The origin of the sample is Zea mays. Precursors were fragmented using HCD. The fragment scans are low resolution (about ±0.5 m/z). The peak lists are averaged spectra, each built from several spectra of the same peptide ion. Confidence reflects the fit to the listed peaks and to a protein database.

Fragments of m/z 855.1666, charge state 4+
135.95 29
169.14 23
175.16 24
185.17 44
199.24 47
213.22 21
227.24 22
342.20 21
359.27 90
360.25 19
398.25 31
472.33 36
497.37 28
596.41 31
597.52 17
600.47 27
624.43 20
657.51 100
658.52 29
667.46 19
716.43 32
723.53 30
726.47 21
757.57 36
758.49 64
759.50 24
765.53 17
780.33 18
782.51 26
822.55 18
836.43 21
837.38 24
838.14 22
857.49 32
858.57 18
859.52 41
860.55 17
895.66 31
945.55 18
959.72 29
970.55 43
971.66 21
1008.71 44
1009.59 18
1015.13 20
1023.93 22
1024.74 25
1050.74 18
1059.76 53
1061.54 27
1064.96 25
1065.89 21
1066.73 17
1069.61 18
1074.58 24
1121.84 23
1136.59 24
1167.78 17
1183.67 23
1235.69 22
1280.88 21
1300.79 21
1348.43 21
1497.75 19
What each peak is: 175.16 y1 +R, 359.27 y3 +PS, 472.33 y4 +I, 600.47 y5 +Q, 657.51 y6 +G, 758.49 y7 +T, 859.52 y8 +T, 1061.54 y10 +SD, 837.38 y15^2, 959.72 y17^2 +ED, 1023.93 y18^2 +E, 1059.76 y19^2 +A, 1348.43 y24^2, 227.24 b2 +LL, 624.43 b5 +PYH, 723.53 b6 +V, 822.55 b7 +V, 1300.79 b11, 1121.84 b19^2, 342.20 y3-NH3, 1050.74 y19-H2O^2, 199.24 a2, 1008.71 b17^2 or b9, 1064.96 b18^2 or y28^3, 360.25 y3 isotope, 658.52 y6 isotope, 759.50 y7 isotope, 860.55 y8 isotope
Best match: LLPYHVVADYEAEEDDRILDSDTTGQIPSR
Reliability: 0.99
Elemental formula: C148H229N39O54
Explained intensity: 52%
Cleavages seen: 17 of 29
Order taken from the database: P3-H5, A8-E11, E14-D15, D16-L19, S21-D22, P28-S29